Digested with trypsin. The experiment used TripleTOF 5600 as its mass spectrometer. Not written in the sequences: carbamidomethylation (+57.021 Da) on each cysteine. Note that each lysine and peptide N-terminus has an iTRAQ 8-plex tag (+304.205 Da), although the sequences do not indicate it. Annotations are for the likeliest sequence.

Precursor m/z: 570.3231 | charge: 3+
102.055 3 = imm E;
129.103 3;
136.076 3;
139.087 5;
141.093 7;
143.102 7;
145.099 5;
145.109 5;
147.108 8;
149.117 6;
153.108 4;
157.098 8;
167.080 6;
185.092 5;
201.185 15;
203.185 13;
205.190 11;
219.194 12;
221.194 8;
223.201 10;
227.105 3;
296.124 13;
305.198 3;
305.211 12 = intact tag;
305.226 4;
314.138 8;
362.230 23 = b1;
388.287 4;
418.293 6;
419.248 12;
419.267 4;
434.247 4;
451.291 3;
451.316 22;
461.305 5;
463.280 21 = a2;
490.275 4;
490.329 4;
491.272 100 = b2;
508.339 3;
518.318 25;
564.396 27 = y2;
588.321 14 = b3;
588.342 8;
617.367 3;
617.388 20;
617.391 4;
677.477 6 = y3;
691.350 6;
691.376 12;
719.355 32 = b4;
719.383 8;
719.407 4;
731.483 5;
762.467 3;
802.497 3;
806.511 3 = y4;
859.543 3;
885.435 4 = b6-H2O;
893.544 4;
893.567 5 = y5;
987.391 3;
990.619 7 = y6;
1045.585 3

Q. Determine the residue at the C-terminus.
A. It is leucine or isoleucine (L/I).

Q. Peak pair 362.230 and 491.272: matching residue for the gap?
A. Taking the difference yields 129.042, in agreement with glutamate (E), residue mass 129.043.

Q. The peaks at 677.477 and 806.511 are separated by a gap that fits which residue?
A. A difference of 129.034 is observed; it matches glutamate (E), residue mass 129.043.

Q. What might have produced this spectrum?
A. GEPMPSELKL
ID confidence: very strong
Runners-up: none in contention

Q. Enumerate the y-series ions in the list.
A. y2, y3, y4, y5 and y6.

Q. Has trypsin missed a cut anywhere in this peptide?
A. The enzyme failed to cut after K9, giving a count of 1.

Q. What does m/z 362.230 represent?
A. Ion b1 is the peak at m/z 362.230: the first residue (G), charge 1+.

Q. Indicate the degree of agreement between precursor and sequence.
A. Calc. m/z 570.3303, error -12.6 ppm.